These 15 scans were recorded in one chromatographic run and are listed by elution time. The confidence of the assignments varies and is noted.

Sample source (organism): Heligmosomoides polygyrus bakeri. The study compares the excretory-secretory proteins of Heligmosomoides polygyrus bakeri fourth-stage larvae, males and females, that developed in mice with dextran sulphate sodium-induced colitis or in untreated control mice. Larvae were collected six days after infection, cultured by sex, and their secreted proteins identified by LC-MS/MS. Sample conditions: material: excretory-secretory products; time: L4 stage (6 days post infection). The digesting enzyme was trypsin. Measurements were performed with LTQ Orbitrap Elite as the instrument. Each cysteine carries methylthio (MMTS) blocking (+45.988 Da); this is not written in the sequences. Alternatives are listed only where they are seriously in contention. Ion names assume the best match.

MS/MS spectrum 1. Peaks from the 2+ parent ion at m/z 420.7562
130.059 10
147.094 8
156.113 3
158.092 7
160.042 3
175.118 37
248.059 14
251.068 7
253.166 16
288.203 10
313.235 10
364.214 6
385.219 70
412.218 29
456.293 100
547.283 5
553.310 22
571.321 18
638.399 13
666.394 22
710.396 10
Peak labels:
175.118: y1
288.203: y2
456.293: y4
385.219: b3
553.310: b5
666.394: b6
158.092: y1-NH3
638.399: a6
Interpretation: EVRPALR
ID confidence: 0.40
Not ruled out: nothing close
Measured neutral mass: 839.498 Da

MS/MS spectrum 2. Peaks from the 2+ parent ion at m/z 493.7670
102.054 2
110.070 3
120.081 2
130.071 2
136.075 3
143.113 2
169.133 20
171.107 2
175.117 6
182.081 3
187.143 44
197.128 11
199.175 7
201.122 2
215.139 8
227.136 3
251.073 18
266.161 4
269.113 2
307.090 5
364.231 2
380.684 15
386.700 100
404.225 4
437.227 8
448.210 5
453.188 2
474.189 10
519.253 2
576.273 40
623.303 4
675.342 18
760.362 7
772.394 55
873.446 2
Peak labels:
175.117: y1
404.225: y3
519.253: y4
576.273: y5
675.342: y6
772.394: y7
386.700: y7²⁺
215.139: b2
197.128: b2-H2O
187.143: a2
Interpretation: TIPVGDQTR
ID confidence: 0.98
Not ruled out: nothing close
Molecular formula: C41H71N13O15
Backbone bonds with an ion: 6 of 8
Source protein: Fumarylacetoacetase (HPBE_LOCUS13719, A0A3P8DN73)
Residues: 342-350
Measured neutral mass: 985.519 Da

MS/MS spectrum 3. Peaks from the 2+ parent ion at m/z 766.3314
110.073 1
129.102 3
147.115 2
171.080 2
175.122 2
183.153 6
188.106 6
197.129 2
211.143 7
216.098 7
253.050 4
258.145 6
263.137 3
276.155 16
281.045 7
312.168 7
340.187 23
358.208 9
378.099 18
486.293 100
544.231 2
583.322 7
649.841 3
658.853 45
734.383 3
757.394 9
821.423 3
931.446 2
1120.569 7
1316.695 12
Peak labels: none made
Interpretation: no confident match
Measured neutral mass: 1530.648 Da

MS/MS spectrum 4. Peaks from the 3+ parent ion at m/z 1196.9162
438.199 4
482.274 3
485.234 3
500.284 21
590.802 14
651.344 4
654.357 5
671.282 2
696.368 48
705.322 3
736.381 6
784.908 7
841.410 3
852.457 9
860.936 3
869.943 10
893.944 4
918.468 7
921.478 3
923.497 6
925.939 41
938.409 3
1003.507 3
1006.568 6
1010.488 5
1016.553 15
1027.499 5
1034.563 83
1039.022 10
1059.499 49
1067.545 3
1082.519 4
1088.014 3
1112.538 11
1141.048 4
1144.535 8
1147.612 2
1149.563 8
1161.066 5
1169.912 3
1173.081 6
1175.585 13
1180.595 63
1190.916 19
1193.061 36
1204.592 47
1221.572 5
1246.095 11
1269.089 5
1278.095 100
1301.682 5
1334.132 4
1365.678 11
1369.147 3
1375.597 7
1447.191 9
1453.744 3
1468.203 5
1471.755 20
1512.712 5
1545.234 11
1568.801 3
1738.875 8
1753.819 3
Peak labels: none made
Interpretation: unknown
Measured neutral mass: 3587.727 Da

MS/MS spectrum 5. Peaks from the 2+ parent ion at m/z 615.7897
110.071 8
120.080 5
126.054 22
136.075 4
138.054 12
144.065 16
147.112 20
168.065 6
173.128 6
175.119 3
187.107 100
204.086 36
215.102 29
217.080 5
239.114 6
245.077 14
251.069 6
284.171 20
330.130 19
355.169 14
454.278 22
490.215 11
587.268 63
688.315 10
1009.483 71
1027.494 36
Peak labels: none made
Interpretation: no confident match
Measured neutral mass: 1229.565 Da

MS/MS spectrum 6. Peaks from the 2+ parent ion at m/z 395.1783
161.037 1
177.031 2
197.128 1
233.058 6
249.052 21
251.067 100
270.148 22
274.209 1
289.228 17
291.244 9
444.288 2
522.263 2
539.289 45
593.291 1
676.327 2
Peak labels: none made
Interpretation: no confident match
Measured neutral mass: 788.342 Da

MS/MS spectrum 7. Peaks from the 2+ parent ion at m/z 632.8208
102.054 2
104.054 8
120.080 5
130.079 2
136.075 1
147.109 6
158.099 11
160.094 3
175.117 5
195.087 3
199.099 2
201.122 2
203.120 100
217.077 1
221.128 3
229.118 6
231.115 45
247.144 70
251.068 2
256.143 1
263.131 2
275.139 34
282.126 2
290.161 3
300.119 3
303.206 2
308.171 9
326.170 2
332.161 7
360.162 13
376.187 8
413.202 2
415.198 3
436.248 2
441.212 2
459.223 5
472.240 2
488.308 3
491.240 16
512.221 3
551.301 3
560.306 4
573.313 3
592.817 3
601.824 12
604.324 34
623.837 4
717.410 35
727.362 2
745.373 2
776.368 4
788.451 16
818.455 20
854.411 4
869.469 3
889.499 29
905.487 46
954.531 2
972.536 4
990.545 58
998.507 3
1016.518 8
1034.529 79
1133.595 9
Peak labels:
175.117: y1
491.240: y4
604.324: y5
717.410: y6
818.455: y7
905.487: y8
1034.529: y9
1133.595: y10
231.115: b2
360.162: b3
1016.518: y9-H2O
203.120: a2
332.161: a3
201.122: VE-CO internal
229.118: VE internal
102.054: imm(E)
104.054: imm(M)
Interpretation: MVESTIINMAR
ID confidence: 0.99
Not ruled out: nothing close
Molecular formula: C52H93N15O17S2
Backbone bonds with an ion: 8 of 10
Measured neutral mass: 1263.627 Da

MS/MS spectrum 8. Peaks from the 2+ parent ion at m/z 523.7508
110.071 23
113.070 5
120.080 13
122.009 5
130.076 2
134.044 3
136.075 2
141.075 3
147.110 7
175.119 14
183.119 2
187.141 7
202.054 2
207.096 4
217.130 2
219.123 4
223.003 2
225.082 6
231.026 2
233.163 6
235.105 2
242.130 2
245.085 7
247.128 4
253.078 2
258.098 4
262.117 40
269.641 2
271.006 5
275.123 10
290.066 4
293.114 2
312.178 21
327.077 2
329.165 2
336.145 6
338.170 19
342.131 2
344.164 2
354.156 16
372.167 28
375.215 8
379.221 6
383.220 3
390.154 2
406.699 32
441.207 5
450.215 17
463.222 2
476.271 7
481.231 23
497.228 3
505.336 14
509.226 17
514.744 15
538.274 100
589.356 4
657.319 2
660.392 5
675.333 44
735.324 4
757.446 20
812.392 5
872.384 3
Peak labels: none made
Interpretation: none found
Measured neutral mass: 1045.487 Da

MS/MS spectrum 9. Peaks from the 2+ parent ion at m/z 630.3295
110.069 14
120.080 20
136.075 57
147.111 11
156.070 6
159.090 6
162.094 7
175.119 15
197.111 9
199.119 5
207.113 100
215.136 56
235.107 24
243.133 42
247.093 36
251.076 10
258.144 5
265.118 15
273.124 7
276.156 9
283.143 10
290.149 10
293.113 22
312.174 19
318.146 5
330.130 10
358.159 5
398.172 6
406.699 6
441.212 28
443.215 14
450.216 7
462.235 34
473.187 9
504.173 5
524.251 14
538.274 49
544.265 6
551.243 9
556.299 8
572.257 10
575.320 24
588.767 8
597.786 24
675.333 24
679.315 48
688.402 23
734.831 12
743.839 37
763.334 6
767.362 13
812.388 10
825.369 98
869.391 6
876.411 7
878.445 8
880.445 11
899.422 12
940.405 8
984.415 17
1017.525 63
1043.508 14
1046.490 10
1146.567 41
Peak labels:
147.111: y1
276.156: y2
462.235: y3
575.320: y4
688.402: y5
1017.525: y8
1146.567: y9
243.133: b2
358.159: b3
473.187: b4
572.257: b5
258.144: y2-H2O
215.136: a2
544.265: a5
330.130: DDV internal
443.215: DDVI internal
159.090: imm(W)
Interpretation: IEDDVIIWEK
ID confidence: 0.99
Not ruled out: nothing close
Molecular formula: C58H90N12O19
Backbone bonds with an ion: 9 of 9
Source protein: Peptidase_M24 domain-containing protein (HPBE_LOCUS2059, A0A183F7B6)
Residues: 45-54
Measured neutral mass: 1258.644 Da

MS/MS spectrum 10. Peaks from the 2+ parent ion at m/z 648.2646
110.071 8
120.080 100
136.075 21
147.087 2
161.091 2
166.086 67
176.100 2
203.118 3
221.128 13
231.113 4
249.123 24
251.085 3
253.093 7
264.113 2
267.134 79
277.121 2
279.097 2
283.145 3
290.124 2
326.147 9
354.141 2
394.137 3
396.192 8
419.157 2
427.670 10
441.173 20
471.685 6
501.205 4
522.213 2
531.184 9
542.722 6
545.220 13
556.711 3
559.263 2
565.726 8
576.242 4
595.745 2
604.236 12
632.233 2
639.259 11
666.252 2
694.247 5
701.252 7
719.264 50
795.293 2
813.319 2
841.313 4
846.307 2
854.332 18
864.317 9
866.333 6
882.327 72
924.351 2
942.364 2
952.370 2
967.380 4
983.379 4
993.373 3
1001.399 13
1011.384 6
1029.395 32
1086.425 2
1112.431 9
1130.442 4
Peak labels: none made
Interpretation: unidentified
Measured neutral mass: 1294.515 Da

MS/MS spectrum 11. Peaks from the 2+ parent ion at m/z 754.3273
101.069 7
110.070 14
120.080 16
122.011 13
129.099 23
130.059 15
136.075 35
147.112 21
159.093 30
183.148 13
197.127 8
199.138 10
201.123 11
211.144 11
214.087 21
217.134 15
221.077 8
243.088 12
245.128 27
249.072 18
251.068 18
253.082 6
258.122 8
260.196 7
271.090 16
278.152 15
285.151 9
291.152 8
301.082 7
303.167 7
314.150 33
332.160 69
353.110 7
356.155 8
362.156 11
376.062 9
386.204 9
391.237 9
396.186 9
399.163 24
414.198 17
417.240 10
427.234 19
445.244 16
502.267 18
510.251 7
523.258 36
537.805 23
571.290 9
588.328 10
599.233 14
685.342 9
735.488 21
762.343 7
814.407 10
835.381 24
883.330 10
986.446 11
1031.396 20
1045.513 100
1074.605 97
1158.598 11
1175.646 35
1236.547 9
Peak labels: none made
Interpretation: no confident match
Measured neutral mass: 1506.640 Da

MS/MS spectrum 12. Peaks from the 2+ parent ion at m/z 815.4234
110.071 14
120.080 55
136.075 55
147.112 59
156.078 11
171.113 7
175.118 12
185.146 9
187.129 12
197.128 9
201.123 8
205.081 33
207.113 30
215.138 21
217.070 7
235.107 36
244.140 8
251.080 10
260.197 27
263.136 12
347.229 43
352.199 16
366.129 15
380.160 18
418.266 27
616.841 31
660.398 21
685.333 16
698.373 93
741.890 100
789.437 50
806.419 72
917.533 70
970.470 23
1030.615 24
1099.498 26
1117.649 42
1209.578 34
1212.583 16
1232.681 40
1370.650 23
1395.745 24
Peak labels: none made
Interpretation: unassigned
Measured neutral mass: 1628.832 Da

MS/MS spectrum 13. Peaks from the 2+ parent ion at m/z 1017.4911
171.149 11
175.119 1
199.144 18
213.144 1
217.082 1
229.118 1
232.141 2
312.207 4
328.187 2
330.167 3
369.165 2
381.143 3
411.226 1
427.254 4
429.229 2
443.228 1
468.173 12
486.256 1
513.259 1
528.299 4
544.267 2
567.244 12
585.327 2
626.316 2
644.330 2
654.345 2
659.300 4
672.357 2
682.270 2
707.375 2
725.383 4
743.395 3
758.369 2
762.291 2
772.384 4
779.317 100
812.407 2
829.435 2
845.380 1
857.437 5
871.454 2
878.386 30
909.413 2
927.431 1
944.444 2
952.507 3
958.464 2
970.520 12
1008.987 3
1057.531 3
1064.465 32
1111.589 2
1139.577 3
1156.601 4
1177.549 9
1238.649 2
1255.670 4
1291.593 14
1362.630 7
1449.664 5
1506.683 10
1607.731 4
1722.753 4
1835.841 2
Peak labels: none made
Interpretation: unassigned
Measured neutral mass: 2032.968 Da

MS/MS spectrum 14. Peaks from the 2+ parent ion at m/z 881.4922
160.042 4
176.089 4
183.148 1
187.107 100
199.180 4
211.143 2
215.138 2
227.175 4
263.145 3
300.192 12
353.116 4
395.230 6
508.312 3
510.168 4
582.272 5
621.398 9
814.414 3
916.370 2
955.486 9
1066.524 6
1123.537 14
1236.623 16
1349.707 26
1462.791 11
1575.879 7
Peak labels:
1236.623: y10
1349.707: y11
1462.791: y12
1575.879: y13
187.107: b2
300.192: b3
199.180: LL-CO internal
215.138: TL internal
227.175: LL internal
Interpretation: VSLLLKTLKCASHFR
ID confidence: 0.60
Not ruled out: nothing close
Measured neutral mass: 1760.970 Da

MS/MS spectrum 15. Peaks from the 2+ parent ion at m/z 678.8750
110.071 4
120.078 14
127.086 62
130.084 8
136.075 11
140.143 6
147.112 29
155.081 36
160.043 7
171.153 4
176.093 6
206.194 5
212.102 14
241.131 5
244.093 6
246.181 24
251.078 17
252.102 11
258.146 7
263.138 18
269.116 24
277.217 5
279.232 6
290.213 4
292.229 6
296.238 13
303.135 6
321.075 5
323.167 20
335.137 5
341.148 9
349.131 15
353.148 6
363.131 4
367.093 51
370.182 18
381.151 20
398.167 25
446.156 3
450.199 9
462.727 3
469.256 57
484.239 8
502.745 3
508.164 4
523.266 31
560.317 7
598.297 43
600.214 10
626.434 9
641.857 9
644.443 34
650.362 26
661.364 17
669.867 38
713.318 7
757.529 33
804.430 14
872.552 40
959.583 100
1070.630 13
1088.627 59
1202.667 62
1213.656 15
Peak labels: none made
Interpretation: not identified
Measured neutral mass: 1355.735 Da